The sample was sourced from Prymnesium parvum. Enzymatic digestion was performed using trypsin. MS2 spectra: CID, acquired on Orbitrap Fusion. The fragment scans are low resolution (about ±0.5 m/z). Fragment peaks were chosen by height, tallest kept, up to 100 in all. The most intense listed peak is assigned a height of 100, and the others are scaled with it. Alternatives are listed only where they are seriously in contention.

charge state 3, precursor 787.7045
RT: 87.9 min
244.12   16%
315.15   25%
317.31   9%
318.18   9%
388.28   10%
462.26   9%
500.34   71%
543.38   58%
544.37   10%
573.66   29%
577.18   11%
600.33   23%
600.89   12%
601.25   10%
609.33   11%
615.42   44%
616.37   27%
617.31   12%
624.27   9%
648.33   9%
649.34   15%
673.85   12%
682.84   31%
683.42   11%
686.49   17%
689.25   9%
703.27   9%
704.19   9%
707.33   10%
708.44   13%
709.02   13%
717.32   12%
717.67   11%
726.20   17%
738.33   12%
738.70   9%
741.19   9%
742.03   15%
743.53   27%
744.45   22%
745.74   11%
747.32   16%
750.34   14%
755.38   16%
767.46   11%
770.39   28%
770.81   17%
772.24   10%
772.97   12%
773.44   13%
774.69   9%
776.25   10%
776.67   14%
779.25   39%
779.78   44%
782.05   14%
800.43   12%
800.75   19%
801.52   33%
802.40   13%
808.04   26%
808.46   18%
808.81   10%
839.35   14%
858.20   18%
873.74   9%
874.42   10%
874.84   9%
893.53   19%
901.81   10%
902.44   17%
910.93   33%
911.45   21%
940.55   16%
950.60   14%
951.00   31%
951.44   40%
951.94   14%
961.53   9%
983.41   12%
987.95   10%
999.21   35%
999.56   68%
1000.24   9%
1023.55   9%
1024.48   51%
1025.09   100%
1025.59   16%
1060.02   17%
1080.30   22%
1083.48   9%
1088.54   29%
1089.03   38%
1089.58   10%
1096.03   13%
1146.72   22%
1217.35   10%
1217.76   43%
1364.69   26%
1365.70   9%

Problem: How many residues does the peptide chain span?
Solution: Number of residues: 25.

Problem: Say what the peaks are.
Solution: {"y3+ +LGK": 317.31, "y4+ +A": 388.28, "y7+ +GAV": 615.42, "y8+ +A": 686.49, "y10+ +GG": 800.43, "y17++": 808.04, "y20++ +DAV": 950.60, "y21++ +F": 1024.48, "b3+ +DAG": 244.12, "b4+ +A": 315.15, "b5+ +F": 462.26, "b6+ +D": 577.18, "b7+ +A": 648.33, "b8+ +V": 747.32, "b12++": 600.33, "b13++ +F": 673.85, "b14++ +S": 717.32, "b19++": 902.44, "y9+ or y16++": 743.53}

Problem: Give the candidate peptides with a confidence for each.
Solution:
1. DAGAFDAVEADHFSQGGAGAVALGK [secure]

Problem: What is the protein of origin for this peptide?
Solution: formate--tetrahydrofolate ligase (AB1Y20_009274, A0AB34K080), residues 510 to 534.

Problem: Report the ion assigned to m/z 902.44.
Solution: The peak at m/z 902.44 is assigned to b19++, which represents the first 19 residues (DAGAFDAVEADHFSQGGAG), charge 2+.